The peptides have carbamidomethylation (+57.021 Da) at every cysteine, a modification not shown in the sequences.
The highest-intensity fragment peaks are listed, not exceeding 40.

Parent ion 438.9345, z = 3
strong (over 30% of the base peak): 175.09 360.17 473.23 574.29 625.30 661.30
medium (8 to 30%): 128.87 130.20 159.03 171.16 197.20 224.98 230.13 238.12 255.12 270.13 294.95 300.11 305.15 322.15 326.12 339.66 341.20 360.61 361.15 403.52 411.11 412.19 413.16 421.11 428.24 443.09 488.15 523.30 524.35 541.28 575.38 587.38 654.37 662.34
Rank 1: KLLWLSTLGQR, almost certain
Modifications: none; Molecular formula: C61H103N17O15; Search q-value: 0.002; Protein: Putative transcriptional regulator, Crp/Fnr family (Tery_3616, Q10YI7); Precursor neutral mass: 1313.782 Da
Interpreted peaks: y1 175.09; y3 360.17; y4 473.23; y5 574.29; y6 661.30; b4 541.28; b5 654.37; b4-H2O 523.30; immonium W 159.03; y5 isotope 575.38; y6 isotope 662.34

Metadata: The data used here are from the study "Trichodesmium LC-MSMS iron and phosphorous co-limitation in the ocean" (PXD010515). Sample species: Trichodesmium erythraeum IMS101. Sample details: strain: IMS101. The enzyme used for digestion was trypsin. Instrument: Orbitrap Fusion. Fragment tolerance: 0.5 m/z.